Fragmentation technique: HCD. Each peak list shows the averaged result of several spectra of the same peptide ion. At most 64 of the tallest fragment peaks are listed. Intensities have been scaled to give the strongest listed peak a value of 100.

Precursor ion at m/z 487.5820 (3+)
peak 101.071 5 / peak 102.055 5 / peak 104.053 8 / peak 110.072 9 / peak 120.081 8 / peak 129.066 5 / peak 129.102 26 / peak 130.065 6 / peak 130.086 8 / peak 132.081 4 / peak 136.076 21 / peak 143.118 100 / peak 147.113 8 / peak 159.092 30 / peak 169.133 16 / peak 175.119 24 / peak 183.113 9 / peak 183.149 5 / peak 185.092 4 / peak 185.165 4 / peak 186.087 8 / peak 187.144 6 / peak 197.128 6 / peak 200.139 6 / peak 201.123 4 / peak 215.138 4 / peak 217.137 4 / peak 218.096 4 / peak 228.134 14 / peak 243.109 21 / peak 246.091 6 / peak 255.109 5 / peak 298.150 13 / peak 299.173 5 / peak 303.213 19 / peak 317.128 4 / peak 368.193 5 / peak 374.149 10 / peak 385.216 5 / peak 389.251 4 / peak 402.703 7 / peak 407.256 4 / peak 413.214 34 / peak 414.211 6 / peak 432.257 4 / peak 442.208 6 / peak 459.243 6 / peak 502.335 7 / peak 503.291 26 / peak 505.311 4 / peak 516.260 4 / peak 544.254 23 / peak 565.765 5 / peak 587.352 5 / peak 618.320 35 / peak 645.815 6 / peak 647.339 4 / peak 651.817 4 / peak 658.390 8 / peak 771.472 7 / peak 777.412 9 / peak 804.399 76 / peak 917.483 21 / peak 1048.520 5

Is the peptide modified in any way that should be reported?
Yes. Modification entry: carbamidomethylation on the N-terminus.

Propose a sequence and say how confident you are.
1. [Carbamidomethyl]-IGANMIWDAEKR - 99%

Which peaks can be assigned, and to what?
mz,ion
175.119,y1
303.213,y2
432.257,y3
503.291,y4
618.320,y5
804.399,y6
402.703,y6²⁺
917.483,y7
459.243,y7²⁺
1048.520,y8
645.815,y11²⁺
228.134,b2
299.173,b3
413.214,b4
544.254,b5
143.118,a1
200.139,a2
385.216,a4
516.260,a5
101.071,int GA-CO
129.066,int GA
186.087,int AN
218.096,int NM-CO
243.109,int GAN
246.091,int NM
317.128,int ANM
374.149,int GANM
102.055,immonium E
104.053,immonium M
159.092,immonium W
414.211,b4 13C

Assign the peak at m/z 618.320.
m/z 618.320 is identified as y5, representing the last 5 residues (DAEKR), charge 1+.